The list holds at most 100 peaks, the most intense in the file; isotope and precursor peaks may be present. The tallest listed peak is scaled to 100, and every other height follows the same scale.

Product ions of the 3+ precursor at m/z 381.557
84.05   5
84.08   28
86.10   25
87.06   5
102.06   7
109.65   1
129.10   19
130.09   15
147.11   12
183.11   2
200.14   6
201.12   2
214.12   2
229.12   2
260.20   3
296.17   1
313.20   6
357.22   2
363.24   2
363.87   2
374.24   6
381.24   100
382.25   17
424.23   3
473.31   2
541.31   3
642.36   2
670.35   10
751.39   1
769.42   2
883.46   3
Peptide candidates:
1. [+27.9949]-KRVEEVNIK | good, 85%
Molecular formula: C49H87N15O16
Calculated mass: 1141.6455 Da
Explained intensity: 55%
Cleavages seen: 6 of 8
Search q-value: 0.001
Fragment assignments: imm E-H2O 84.05; imm K-NH3 84.08; imm L/I 86.10; imm N 87.06; imm E 102.06; a_1 129.10; y_1-NH3 130.09; y_1 147.11; internal VE-CO 201.12; internal VN 214.12; internal VE 229.12; y_2 260.20; b_2-NH3 296.17; b_2 313.20; y_3-NH3 357.22; y_3 374.24; y_4 473.31; b_4 541.31; a_5 642.36; b_5 670.35; b_6 769.42; b_7 883.46

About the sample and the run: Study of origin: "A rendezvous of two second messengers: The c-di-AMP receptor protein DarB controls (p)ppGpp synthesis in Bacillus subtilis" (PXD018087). In terms of species, the sample is from Bacillus subtilis subsp. subtilis str. 168. Experimental condition: strain: 168; material: affinity pull-down eluate; extract: SDS-PAGE gel band, in-gel trypsin digest. The protease used was trypsin. The fragments were produced by HCD.